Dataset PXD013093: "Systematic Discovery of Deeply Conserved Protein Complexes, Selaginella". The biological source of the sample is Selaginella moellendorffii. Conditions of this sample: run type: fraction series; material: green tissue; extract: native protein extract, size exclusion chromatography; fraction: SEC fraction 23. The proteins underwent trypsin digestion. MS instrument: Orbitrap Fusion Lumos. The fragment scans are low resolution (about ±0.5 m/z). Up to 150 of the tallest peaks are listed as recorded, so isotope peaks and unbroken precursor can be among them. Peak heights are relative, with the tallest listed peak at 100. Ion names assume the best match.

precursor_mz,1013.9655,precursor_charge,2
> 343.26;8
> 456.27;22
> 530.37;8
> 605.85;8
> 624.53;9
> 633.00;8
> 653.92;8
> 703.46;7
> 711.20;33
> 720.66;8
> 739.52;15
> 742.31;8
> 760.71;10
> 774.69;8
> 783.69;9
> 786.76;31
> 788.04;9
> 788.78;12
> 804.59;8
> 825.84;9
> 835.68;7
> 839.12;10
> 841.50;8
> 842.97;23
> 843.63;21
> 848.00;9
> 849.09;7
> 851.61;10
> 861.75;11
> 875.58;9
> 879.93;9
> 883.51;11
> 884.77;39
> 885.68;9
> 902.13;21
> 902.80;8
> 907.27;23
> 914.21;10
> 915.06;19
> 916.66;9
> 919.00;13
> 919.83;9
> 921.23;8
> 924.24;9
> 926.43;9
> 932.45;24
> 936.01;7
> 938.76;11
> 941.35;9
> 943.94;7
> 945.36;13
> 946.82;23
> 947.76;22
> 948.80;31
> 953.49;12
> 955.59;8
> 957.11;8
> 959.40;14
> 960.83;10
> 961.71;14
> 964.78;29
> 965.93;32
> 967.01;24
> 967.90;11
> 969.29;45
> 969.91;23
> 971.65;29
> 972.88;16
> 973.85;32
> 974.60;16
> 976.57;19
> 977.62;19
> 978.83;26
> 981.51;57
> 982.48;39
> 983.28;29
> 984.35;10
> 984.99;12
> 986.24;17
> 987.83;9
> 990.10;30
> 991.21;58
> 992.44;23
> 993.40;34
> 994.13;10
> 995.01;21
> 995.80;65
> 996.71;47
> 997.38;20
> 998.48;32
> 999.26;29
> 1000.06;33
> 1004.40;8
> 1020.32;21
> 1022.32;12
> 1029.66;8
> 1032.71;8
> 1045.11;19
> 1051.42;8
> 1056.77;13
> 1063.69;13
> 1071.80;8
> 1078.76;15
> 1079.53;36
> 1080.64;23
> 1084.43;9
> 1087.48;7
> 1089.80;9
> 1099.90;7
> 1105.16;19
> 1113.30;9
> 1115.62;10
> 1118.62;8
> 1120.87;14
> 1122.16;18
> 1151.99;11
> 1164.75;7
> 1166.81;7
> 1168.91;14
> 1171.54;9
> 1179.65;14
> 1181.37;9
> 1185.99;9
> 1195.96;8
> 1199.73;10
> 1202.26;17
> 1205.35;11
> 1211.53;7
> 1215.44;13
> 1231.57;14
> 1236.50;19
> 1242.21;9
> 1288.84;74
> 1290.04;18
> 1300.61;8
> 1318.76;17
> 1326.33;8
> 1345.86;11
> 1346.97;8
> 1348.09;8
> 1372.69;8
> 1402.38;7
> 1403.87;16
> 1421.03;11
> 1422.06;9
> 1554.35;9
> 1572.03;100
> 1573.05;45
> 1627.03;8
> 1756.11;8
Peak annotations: 530.37 y(4), 760.71 y(6), 861.75 y(7), 948.80 y(8), 1063.69 y(9), 1288.84 y(11), 1403.87 y(12), 1572.03 y(14), 786.76 y(14)^2, 907.27 y(16)^2, 343.26 b(3), 624.53 b(6), 739.52 b(7), 964.78 b(9), 1079.53 b(10), 1166.81 b(11), 1627.03 b(15), 1756.11 b(16), 1080.64 b(10)+i, 1290.04 y(11)+i, 1573.05 y(14)+i
Assignment: DVQLPADPQDSTTEEEPR (prob. 0.99)
Calculated mass: 2025.9127 Da; Explained intensity: 21%; Backbone bonds with an ion: 12 of 17; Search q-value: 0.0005; Neutral mass: 2025.916 Da; Order taken from the database: D1-V2, P5-A6, P8-Q9, T13-E14, P17-R18